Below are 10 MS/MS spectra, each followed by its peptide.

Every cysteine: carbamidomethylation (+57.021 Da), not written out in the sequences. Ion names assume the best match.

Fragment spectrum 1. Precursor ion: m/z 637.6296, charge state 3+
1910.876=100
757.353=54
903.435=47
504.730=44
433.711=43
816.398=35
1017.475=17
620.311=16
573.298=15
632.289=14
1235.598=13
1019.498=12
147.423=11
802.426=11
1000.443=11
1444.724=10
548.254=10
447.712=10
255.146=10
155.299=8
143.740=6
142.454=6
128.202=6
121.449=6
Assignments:
255.146: y2-NH3
447.712: b8 2+
504.730: b9 2+
548.254: b10 2+
573.298: y5
757.353: b7
816.398: y7
903.435: y8
1000.443: y9-NH3
1017.475: y9
1910.876: parent
Assignment: TDRETPGHNSGWAETPR
How sure: 0.90
Modifications: none
Share of listed intensity explained: 69%
Residues the ladder does not order: T1-G7, G11-W12, A13-R17

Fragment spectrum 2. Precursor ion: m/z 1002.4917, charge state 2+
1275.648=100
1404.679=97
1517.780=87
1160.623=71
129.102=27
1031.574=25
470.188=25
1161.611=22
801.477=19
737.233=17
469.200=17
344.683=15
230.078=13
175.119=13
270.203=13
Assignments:
175.119: y1
230.078: ND internal
469.200: b4-H2O
470.188: b4-NH3
801.477: y7
1031.574: y9
1160.623: y10
1275.648: y11
1404.679: y12
1517.780: y13
Assignment: KNDEIEDETELESAIIR
How sure: 0.90
Modifications: none
Share of listed intensity explained: 83%
Residues the ladder does not order: K1-E4, T9-E10, L11-I16

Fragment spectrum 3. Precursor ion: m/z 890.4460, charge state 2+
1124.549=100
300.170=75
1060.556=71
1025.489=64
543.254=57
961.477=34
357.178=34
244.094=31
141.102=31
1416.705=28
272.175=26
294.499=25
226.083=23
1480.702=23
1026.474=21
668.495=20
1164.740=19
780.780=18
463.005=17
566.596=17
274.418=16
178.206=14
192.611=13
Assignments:
226.083: NE-H2O internal
244.094: NE internal
272.175: a2
300.170: b2
357.178: NEI internal
543.254: b4
961.477: y9-CH4SO
1025.489: y9
1060.556: y10-CH4SO
1124.549: y10
1480.702: y13
Assignment: LWNEIVTELM[Oxidation]SSDVK
How sure: 0.90
Modifications: oxidation on M10
Share of listed intensity explained: 69%
Residues the ladder does not order: L1-W2, N3-E4, T7-K15

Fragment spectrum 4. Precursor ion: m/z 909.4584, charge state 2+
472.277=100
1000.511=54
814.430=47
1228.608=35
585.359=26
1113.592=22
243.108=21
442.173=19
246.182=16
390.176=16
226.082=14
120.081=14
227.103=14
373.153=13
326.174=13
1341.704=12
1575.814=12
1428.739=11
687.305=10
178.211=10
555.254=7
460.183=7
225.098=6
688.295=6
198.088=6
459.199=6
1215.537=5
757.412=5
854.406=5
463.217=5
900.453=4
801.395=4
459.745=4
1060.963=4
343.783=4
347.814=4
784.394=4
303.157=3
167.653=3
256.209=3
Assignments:
120.081: Imm-F
225.098: b2-H2O
226.082: b2-NH3
227.103: PE internal
243.108: b2
246.182: y2
326.174: DLP internal
373.153: b3-NH3
390.176: b3
459.199: b4-H2O
460.183: b4-NH3
463.217: FSLD internal
472.277: y4
585.359: y5
687.305: b6-H2O
688.295: b6-NH3
757.412: y7
814.430: y8
900.453: parent-H2O 2+
1000.511: y9
1113.592: y10
1215.537: b11-H2O
1228.608: y11
1341.704: y12
1428.739: y13
1575.814: y14
Assignment: QNFSLDLWGGDLPEVK
How sure: 0.99
Modifications: none
Share of listed intensity explained: 86%
Residues the ladder does not order: Q1-N2, G10-D11, P13-E14, V15-K16

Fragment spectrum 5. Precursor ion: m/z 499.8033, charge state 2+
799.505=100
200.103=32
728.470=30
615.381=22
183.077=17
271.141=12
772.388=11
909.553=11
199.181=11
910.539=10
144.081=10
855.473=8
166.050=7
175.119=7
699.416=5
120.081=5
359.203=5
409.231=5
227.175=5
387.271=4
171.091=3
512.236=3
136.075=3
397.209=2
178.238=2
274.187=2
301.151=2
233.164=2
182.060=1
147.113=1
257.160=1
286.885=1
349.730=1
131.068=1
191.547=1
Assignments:
175.119: y1
183.077: b2-NH3
199.181: LL-CO internal
200.103: b2
227.175: LL internal
257.160: y2-NH3
271.141: b3
274.187: y2
387.271: y3
615.381: y5
728.470: y6
799.505: y7
909.553: y8-H2O
910.539: y8-NH3
Assignment: AQALDLLVR
How sure: 0.99
Modifications: none
Share of listed intensity explained: 77%
Residues the ladder does not order: A1-Q2, D5-L6

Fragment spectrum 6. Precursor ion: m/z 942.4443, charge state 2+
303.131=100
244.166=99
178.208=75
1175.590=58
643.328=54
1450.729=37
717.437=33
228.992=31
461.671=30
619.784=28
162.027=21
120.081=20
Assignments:
120.081: Imm-F
244.166: y2
303.131: b3
643.328: y12-H2O 2+
1175.590: y11
1450.729: y13
Assignment: SSQMFQTENNVSSSLPK
How sure: 0.90
Modifications: none
Share of listed intensity explained: 63%
Residues the ladder does not order: S1-Q3, F5-Q6, T7-L15, P16-K17

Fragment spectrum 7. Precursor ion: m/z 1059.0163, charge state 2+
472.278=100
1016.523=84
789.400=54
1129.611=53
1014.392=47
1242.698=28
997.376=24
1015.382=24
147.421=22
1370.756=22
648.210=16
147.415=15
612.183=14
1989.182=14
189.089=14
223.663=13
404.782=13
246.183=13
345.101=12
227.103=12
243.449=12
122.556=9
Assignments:
189.089: b2
227.103: EP internal
246.183: y2
472.278: y4
648.210: b7
789.400: y7
1016.523: y9
1129.611: y10
1242.698: y11
1370.756: y12
Assignment: STDGDGDVQLINLSTEPEVK
How sure: 0.90
Modifications: none
Share of listed intensity explained: 64%
Residues the ladder does not order: S1-T2, D3-D7, N12-L13, S14-E16, P17-E18, V19-K20

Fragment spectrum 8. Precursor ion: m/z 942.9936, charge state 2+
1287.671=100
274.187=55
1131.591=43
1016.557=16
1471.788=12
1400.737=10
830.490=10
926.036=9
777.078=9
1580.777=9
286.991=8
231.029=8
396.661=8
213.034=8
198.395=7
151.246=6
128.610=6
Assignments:
274.187: y2
830.490: y8
1016.557: y9
1131.591: y10
1287.671: y12
1400.737: y13
1471.788: y14
Assignment: AGLGDALGVDWASLVADVR
How sure: 0.90
Modifications: none
Share of listed intensity explained: 76%
Residues the ladder does not order: A1-D5, G8-V9, A12-D17, V18-R19

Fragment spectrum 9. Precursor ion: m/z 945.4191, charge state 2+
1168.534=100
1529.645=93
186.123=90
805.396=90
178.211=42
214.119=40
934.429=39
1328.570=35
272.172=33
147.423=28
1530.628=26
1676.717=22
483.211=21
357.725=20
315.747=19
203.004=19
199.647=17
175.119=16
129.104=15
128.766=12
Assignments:
175.119: y1
186.123: a2
214.119: b2
272.172: y2
805.396: y7
1168.534: y10
1328.570: y11
1529.645: y13
1676.717: y14
Assignment: NVFSNCSFEGNQSFPR
How sure: 0.99
Modifications: only the fixed ones
Share of listed intensity explained: 67%
Residues the ladder does not order: N1-V2, S4-N5, S7-E9, G10-F14

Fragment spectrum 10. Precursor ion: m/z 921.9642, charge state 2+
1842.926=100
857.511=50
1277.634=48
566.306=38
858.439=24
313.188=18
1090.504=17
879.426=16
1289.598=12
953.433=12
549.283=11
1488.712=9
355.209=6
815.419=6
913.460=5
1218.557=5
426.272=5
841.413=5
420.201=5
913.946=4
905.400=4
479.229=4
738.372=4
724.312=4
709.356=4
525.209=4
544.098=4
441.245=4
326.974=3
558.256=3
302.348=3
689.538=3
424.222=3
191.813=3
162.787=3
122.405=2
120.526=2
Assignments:
313.188: b3
355.209: y3
420.201: PNHA internal
426.272: b4
441.245: AQLQ internal
549.283: y5-NH3
566.306: y5
913.460: parent-NH3 2+
1090.504: y11
1218.557: y12
1277.634: b13
1289.598: y13
1488.712: b15
1842.926: parent
Assignment: LAQLQAQHGGTGDPNHAK
How sure: 0.90
Modifications: none
Share of listed intensity explained: 63%
Residues the ladder does not order: L1-Q3, H8-D13, P14-N15, H16-K18

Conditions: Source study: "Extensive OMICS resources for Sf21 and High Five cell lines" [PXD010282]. Species in the dataset: Spodoptera frugiperda and Trichoplusia ni. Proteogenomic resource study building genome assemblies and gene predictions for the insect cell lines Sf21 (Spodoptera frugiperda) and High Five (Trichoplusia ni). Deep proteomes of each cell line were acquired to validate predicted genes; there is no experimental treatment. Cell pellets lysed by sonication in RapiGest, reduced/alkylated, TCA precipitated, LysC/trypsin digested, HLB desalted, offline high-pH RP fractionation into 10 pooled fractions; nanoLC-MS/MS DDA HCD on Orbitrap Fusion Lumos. Protease for the digest: trypsin. The software merged each recognised isotope cluster into one peak at charge 1.